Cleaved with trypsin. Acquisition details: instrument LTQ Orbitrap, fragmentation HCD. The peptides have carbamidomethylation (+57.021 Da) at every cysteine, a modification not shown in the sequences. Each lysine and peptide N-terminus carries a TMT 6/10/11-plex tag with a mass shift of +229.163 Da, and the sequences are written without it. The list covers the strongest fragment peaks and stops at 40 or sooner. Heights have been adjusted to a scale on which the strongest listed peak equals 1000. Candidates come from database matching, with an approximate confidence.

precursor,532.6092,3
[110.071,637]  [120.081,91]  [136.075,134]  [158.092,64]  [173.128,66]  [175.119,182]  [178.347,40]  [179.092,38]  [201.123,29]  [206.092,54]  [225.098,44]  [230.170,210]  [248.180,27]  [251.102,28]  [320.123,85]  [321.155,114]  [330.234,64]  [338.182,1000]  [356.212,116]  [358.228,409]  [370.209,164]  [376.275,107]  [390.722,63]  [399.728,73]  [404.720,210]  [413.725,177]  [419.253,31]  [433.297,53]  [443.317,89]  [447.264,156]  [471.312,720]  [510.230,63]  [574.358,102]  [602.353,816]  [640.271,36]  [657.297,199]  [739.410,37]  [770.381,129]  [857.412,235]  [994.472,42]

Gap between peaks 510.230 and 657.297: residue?
Spacing 147.067 -> phenylalanine (F), residue mass 147.068.

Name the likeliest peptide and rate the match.
QLMHSLFGDYR
Match confidence: 99%

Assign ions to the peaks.
mz,ion
110.071,imm. H
120.081,imm. F
136.075,imm. Y
158.092,y(1)-17
173.128,internal-SL-28
175.119,y(1)
201.123,internal-SL
225.098,internal-HS
230.170,tag ion
320.123,internal-FGD
321.155,y(2)-17
330.234,a(1)
338.182,y(2)
358.228,b(1)
370.209,b(4)(2+)
404.720,b(5)-18(2+)
413.725,b(5)(2+)
443.317,a(2)
471.312,b(2)
510.230,y(4)
574.358,a(3)
602.353,b(3)
640.271,y(5)-17
657.297,y(5)
739.410,b(4)
770.381,y(6)
857.412,y(7)
994.472,y(8)

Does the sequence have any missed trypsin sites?
No site was missed.

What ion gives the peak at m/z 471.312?
What appears at m/z 471.312 is b(2), namely the first 2 residues (QL), charge 1+.

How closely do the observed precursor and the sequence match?
The m/z should be 532.6116 in theory, so the error is -4.5 ppm.